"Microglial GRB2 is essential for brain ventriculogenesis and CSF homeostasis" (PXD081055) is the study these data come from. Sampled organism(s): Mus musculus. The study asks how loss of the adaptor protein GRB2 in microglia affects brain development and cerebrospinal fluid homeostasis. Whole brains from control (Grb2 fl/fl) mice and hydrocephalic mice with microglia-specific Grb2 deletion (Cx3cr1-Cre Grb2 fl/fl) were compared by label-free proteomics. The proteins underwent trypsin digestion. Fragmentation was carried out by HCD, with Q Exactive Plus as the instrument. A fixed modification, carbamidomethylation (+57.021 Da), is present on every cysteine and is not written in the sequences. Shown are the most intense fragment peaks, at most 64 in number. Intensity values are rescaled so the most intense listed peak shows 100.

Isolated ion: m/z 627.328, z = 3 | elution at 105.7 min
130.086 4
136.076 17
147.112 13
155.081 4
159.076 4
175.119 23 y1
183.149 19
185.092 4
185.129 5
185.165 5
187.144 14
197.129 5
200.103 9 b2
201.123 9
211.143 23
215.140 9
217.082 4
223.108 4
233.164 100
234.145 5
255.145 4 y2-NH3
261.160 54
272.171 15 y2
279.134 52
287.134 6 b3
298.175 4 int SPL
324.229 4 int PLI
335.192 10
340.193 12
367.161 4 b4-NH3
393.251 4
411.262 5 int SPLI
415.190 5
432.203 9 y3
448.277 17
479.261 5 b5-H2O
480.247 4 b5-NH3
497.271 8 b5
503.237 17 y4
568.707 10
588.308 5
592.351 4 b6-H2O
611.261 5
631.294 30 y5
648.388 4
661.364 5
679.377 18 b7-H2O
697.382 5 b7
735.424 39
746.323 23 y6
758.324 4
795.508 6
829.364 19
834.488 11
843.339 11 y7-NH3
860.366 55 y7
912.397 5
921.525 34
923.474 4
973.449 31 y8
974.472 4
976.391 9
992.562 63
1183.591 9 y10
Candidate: QASPLISPLLNDQACPR
Probability: 99%
Modified residues: only the fixed ones; Molecular formula: C80H134N24O26S; Matched intensity: 33%; Cleavages seen: 12 of 16; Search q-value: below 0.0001; Protein match: FERM, ARHGEF and pleckstrin domain-containing protein 1 (Farp1, F8VPU2); Position in protein: 510-526; Organism: Mus musculus; Residues whose order the peaks leave open: Q1-A2, P4-L5, I6-S7, P8-L9